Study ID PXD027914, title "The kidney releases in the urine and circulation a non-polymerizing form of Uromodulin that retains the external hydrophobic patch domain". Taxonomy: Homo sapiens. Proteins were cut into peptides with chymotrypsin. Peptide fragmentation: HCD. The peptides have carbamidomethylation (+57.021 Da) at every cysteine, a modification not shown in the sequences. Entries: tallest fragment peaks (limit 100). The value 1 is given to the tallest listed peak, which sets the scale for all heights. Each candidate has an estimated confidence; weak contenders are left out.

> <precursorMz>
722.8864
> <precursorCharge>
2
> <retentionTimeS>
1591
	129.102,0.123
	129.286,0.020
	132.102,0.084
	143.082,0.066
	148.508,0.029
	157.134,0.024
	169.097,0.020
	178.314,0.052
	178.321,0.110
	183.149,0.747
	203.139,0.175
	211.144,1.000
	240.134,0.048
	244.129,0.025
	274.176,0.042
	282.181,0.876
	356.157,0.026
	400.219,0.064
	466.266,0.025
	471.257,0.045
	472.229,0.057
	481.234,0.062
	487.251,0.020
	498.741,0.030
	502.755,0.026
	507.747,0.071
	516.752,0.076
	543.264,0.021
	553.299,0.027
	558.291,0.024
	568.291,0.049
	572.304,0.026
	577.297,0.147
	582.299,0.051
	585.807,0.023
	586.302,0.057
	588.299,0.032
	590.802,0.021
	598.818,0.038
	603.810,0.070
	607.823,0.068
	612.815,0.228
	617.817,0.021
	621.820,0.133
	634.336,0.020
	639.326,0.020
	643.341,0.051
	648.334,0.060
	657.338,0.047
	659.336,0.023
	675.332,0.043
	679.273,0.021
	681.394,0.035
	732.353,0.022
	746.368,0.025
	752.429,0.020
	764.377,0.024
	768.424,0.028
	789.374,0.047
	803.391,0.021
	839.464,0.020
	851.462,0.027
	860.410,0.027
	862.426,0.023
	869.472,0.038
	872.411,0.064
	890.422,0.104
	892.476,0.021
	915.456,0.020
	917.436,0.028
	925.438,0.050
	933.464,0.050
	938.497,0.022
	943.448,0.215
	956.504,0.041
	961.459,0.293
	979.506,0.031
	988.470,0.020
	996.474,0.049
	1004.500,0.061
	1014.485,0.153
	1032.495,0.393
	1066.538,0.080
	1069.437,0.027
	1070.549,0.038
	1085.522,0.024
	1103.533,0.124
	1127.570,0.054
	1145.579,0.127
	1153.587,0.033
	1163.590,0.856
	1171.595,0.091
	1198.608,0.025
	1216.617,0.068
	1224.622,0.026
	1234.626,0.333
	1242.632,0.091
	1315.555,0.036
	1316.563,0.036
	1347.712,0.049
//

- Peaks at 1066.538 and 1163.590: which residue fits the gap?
  The observed gap, 97.052, agrees with the residue mass of proline (P), 97.053.

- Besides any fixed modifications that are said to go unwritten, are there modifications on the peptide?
  None to report.

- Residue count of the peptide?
  Number of residues: 16.

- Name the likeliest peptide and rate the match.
  PLAPSSKSTSGGTAAL
Est. probability: 99%

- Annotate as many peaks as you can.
  m/z 132.102: y1+
m/z 143.082: internal AA
m/z 169.097: internal AP
m/z 183.149: a2+
m/z 203.139: y2+
m/z 211.144: b2+
m/z 244.129: internal TAA
m/z 274.176: y3+
m/z 282.181: b3+
m/z 400.219: internal PSSK
m/z 466.266: b5+
m/z 471.257: y6-H2O+
m/z 487.251: internal PSSKS
m/z 553.299: b6+
m/z 558.291: y7-H2O+
m/z 577.297: b13-H2O++
m/z 582.299: y13++
m/z 586.302: b13++
m/z 588.299: internal PSSKST
m/z 612.815: b14-H2O++
m/z 617.817: y14++
m/z 621.820: b14++
m/z 648.334: b15-H2O++
m/z 657.338: b15++
m/z 659.336: y8-H2O+
m/z 681.394: b7+
m/z 746.368: y9-H2O+
m/z 764.377: y9+
m/z 768.424: b8+
m/z 851.462: b9-H2O+
m/z 869.472: b9+
m/z 892.476: y10+
m/z 938.497: b10-H2O+
m/z 956.504: b10+
m/z 979.506: y11+
m/z 1066.538: y12+
m/z 1070.549: b12+
m/z 1145.579: y13-H2O+
m/z 1153.587: b13-H2O+
m/z 1163.590: y13+
m/z 1171.595: b13+
m/z 1216.617: y14-H2O+
m/z 1224.622: b14-H2O+
m/z 1234.626: y14+
m/z 1242.632: b14+
m/z 1347.712: y15+

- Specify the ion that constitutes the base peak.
  m/z 211.144: b2+, the first 2 residues (PL), charge 1+.